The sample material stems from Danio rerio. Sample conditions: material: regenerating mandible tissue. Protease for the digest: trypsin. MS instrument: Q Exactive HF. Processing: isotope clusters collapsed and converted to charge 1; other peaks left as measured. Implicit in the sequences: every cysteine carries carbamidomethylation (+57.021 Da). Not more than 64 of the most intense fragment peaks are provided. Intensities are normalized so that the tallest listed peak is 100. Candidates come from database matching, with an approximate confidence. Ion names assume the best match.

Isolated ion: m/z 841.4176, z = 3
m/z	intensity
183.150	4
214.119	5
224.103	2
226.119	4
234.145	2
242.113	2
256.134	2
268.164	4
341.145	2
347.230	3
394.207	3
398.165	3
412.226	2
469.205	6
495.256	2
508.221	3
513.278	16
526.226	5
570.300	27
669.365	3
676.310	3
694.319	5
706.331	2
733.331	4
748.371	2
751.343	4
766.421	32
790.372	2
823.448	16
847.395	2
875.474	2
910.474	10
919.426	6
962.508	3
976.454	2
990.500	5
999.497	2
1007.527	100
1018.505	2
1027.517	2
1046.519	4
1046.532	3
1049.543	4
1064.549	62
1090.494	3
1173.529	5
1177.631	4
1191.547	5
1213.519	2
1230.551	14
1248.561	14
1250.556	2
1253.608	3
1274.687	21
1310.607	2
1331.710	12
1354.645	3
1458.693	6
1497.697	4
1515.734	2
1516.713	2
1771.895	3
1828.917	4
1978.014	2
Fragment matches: 513.278 [y5], 570.300 [y6 +G], 669.365 [y7 +V], 766.421 [y8 +P], 823.448 [y9 +G], 412.226 [y9²⁺], 910.474 [y10 +S], 1007.527 [y11 +P], 1064.549 [y12 +G], 1177.631 [y13 +L], 1274.687 [y14 +P], 1331.710 [y15 +G], 1771.895 [y20], 1828.917 [y21 +G], 1027.517 [y24²⁺ +GPA], 398.165 [b5], 469.205 [b6 +A], 526.226 [b7 +G], 694.319 [b9 +PA], 751.343 [b10 +G], 919.426 [b12 +PA], 976.454 [b13 +G], 1090.494 [b14 +N], 1191.547 [b15 +T], 1248.561 [b16 +G], 1458.693 [b18 +PL], 1515.734 [b19 +G], 990.500 [y11-NH3], 495.256 [y11-H2O²⁺], 1046.532 [y12-H2O], 508.221 [b7-H2O], 676.310 [b9-H2O], 733.331 [b10-H2O], 1173.529 [b15-H2O], 1230.551 [b16-H2O], 1497.697 [b19-H2O], 224.103 [internal GPS-H2O], 226.119 [internal AGP], 242.113 [internal GPS], 268.164 [internal GPL], 341.145 [internal DAGP], 394.207 [internal PAGPA]
Rank 1: GDAGPAGPAGPAGNTGPLGPSGPVGPP[Oxidation]GAR [likely, 65%]